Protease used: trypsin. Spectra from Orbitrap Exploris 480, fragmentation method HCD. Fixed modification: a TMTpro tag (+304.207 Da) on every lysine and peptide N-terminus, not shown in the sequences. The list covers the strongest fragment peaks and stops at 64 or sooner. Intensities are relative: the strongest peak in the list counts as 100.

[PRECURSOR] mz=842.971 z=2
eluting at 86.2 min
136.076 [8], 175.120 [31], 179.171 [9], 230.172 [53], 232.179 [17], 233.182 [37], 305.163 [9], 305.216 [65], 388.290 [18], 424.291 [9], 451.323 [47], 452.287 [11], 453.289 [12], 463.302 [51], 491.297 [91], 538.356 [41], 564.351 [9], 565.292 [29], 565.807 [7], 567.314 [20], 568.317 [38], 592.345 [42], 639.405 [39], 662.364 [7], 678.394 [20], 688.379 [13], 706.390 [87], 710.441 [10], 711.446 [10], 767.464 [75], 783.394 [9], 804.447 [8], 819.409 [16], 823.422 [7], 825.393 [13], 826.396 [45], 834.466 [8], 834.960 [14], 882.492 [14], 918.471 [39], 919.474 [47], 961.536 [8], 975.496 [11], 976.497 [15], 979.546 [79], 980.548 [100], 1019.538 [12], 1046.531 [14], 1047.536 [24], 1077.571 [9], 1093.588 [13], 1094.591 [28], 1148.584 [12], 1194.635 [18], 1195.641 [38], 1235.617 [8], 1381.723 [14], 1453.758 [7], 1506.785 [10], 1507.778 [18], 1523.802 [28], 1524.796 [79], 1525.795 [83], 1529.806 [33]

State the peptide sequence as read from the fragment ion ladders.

The neutral mass is 1683.927 Da for the 2+ precursor at m/z 842.971.

y ions, from the C-terminus, starting at water plus a proton (19.018):
y1 451.323: +432.305 = K(+304.21)
y2 538.356: +87.033 = S
y3 639.405: +101.049 = T
y4 710.441: +71.036 = A
y5 767.464: +57.023 = G
y6 882.492: +115.028 = D
y7 979.546: +97.054 = P
y8 1093.588: +114.042 = N
y9 1194.635: +101.047 = T
From the final y ion to the whole peptide (MH+): 490.30 = W with the terminal +304.21

b ions: N-terminus first, starting mass one proton (1.007):
b1 491.297: +490.290 = W with the terminal +304.21
b2 592.345: +101.048 = T
b3 706.390: +114.045 = N
b5 918.471: +212.081 = a gap, perhaps D + P
b6 975.496: +57.025 = G
b7 1046.531: +71.035 = A
Subtracting water and the last b ion from MH+: 620.39 = a stretch that the mass alone does not identify

The peptide WTNPDGATSK is the match, with a theoretical mass of 1683.908 Da.

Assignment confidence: secure, 99%
Assignments: tag ion 305.216, y1 451.323, a1 463.302, b1 491.297, y2 538.356, a2 564.351, b2 592.345, y3 639.405, a3 678.394, b3-H2O 688.379, b3 706.390, y4 710.441, y5 767.464, y6 882.492, b5 918.471, y7-H2O 961.536, b6 975.496, y7 979.546, b7 1046.531, y8 1093.588, y9 1194.635